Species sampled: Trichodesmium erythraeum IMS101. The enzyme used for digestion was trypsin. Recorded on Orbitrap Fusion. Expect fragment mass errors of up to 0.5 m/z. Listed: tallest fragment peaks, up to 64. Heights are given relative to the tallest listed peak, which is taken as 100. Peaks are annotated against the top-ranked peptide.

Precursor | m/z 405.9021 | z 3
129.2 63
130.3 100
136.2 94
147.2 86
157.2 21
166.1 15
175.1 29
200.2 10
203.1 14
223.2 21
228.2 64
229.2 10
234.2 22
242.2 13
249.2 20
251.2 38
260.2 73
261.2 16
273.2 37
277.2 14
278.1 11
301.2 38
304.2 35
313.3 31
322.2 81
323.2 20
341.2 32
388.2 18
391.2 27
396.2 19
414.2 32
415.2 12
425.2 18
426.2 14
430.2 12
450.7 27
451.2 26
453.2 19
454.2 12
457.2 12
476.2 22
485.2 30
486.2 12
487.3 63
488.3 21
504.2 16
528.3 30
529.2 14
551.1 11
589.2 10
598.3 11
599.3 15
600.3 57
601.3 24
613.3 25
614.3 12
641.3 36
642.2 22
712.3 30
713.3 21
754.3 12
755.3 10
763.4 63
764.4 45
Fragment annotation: 147.2 [y1 +K], 260.2 [y2 +L], 430.2 [y4 +GI], 487.3 [y5 +G], 600.3 [y6 +I], 763.4 [y7 +Y], 450.7 [y8 2+ +H], 203.1 [b2 +MA], 453.2 [b4 +LH], 242.2 [y2-H2O], 598.3 [b5-H2O], 175.1 [a2], 425.2 [a4], 301.2 [y6 2+ or y8 3+], 136.2 [imm(Y)], 488.3 [y5 M+1], 601.3 [y6 M+1]
Putative peptide: MALHYIGGILK
P(correct): 0.99
PTMs: none | Elemental formula: C57H94N14O13S | Monoisotopic mass: 1214.6846 Da | Mass error: -0.1 ppm | Share of listed intensity explained: 35% | Bonds covered: 8 of 10